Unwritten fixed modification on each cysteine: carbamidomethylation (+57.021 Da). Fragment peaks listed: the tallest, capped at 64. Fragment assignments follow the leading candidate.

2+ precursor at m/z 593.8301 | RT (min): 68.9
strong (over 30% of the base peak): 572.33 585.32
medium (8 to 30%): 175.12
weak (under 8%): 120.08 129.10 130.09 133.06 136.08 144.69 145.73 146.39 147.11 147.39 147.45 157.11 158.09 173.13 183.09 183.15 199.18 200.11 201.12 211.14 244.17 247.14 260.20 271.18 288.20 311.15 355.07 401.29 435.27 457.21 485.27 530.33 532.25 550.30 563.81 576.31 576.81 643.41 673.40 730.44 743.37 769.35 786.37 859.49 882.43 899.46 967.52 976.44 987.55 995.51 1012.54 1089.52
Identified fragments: 157.11 y1-H2O | 158.09 y1-NH3 | 173.13 internal-SL-CO | 175.12 y1 | 200.11 b1 | 201.12 internal-SL | 271.18 y2-NH3 | 288.20 y2 | 311.15 b2-NH3 | 401.29 y3 | 457.21 b3 | 485.27 y8-H2O(2+) | 530.33 y4 | 585.32 prec-NH3(2+) | 643.41 y5 | 730.44 y6 | 769.35 b6-NH3 | 786.37 b6 | 859.49 y7 | 882.43 b7-NH3 | 899.46 b7 | 987.55 y8 | 995.51 b8-NH3 | 1012.54 b8
Assignment: (carb)-RQESLELIR 85%
Modified residues: carbamylation on the N-terminus | Bond coverage: 8 of 8 | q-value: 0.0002 | Protein match: Complement C3 (C3, Q2UVX4) | Position in protein: 1041-1049 | Observed mass: 1185.646 Da | Order taken from the database: none

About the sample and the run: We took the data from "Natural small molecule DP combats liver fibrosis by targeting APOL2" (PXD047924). Sampled organism(s): Homo sapiens. Conditions of this sample: strain: LX-2; material: hepatic stellate cells (live-cell labeling); comparison: 20 µM DP-PT probe versus 20 µM DP-PT probe plus 100 µM DP. Protein digestion was performed with trypsin. Instrument and fragmentation method: Q Exactive, HCD.